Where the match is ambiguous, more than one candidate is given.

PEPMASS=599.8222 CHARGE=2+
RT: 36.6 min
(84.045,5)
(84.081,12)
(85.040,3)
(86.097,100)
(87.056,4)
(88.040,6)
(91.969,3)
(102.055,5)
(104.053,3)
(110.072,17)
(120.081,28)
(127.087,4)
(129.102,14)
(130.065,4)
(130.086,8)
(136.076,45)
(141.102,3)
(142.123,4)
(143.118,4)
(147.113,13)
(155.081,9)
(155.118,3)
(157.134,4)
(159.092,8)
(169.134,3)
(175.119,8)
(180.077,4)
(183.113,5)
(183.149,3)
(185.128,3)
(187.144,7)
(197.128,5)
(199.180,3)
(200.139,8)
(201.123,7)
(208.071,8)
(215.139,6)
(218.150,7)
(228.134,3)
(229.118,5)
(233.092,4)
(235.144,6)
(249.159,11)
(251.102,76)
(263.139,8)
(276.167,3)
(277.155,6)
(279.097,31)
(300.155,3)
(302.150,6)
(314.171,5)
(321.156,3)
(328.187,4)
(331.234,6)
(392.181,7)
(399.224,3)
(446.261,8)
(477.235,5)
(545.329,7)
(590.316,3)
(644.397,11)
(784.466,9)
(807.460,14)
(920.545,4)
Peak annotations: 147.113 [y1]; 218.150 [y2]; 331.234 [y3]; 446.261 [y4]; 545.329 [y5]; 644.397 [y6]; 807.460 [y7]; 920.545 [y8]; 279.097 [b2]; 392.181 [b3]; 129.102 [y1-H2O]; 130.086 [y1-NH3]; 200.139 [y2-H2O]; 201.123 [y2-NH3]; 88.040 [a1]; 251.102 [a2]; 157.134 [int LA-CO]; 185.128 [int LA]; 229.118 [int DL]; 235.144 [int YV-CO]; 249.159 [int YI-CO]; 263.139 [int YV]; 277.155 [int YI]; 300.155 [int DLA]; 314.171 [int VVD]; 328.187 [int VDL]; 399.224 [int VDLA]; 477.235 [int YVVD]; 84.081 [immonium K-NH3]; 86.097 [immonium L/I]; 136.076 [immonium Y]
Potential peptides:
1. DYIYVVDLAK (confidence 0.99)
Chemical formula: C57H87N11O17 | Theoretical neutral mass: 1197.6281 Da | Precursor mass error: +1.4 ppm | Matched intensity: 70% | Bond coverage: 8 of 9 | Residues whose order the peaks leave open: D1-Y2

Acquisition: Digest: trypsin. Mass spectrometer: Q Exactive. Fragmentation method: HCD.